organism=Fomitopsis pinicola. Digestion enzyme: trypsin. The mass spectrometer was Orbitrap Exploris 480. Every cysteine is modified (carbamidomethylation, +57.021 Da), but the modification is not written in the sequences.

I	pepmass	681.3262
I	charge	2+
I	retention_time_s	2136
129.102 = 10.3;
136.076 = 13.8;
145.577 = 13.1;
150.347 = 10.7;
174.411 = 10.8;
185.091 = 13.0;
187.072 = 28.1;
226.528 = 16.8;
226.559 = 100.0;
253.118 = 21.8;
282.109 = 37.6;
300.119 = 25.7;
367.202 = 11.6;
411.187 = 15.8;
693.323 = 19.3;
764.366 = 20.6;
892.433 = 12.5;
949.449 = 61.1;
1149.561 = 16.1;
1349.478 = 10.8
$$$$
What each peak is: y6 at 693.32, y7 at 764.37, y8 at 892.43, y9 at 949.45, y11 at 1149.56, b3 at 300.12, b3-H2O at 282.11, a2 at 185.09, immonium Y at 136.08
Putative IDs: {"DPSLGQAGNPYSR": "99%"}
Modified residues: none
Theoretical neutral mass: 1360.6371 Da
Precursor mass error: +0.5 ppm
Bond coverage: 6 of 12
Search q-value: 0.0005
Protein: Linoleate diol synthase (FOMPIDRAFT_99109, S8FQU7)
Protein positions: 128-140
Specificity: one end was not made by the enzyme
Stretches of unproven order: D1-P2, G8-R13